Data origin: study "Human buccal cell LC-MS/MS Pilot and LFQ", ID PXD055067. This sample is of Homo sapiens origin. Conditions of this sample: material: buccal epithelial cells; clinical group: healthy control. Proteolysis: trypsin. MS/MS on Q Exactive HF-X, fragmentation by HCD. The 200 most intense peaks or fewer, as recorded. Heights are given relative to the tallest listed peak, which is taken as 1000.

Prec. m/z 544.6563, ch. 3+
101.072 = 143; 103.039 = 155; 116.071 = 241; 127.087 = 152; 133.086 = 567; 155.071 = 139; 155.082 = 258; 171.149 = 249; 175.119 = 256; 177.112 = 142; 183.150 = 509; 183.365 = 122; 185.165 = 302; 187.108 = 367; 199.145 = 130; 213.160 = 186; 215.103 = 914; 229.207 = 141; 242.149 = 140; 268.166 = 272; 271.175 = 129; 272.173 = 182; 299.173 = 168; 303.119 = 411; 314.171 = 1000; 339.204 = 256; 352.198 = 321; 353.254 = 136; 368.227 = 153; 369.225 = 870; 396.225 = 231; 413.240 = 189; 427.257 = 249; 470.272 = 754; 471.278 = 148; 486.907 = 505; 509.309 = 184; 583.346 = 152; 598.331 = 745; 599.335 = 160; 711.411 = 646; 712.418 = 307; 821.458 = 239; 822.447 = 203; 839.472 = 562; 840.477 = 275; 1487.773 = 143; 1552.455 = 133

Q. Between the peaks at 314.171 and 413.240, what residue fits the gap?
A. The gap comes to 99.069. The residue that fits is valine (V), residue mass 99.068.

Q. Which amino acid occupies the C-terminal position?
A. Arginine, R.

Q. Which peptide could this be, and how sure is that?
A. VDVVLGPIQLQTPPR [0.99]

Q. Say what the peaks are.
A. 314.171 b3, 215.103 b2, 369.225 y3, 470.272 y4, 598.331 y5, 711.411 y6, 839.472 y7, 187.108 a2, 352.198 y3-NH3, 712.418 y6 M+1, 185.165 VL-CO internal, 840.477 y7 M+1, 268.166 LGP internal, 155.082 GP internal, 339.204 PIQ internal, 175.119 y1, 427.257 DVVL internal, 171.149 VV-CO internal, 821.458 y7-H2O, 396.225 GPIQ internal, 822.447 y7-NH3, 413.240 b4, 213.160 VL internal, 272.173 y2, 599.335 y5 M+1, 583.346 b6, 127.087 GP-CO internal, 471.278 y4 M+1, 101.072 Q immonium, 242.149 IQ internal, 199.145 VV internal

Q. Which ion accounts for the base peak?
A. m/z 314.171 is due to b3, that is, the first 3 residues (VDV), charge 1+.

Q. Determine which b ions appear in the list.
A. b2, b3, b4 and b6.

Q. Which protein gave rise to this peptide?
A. Scavenger receptor cysteine-rich domain-containing protein DMBT1 (DMBT1, Q9UGM3), residues 2393 to 2407.

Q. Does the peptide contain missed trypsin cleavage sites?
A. Count: 0.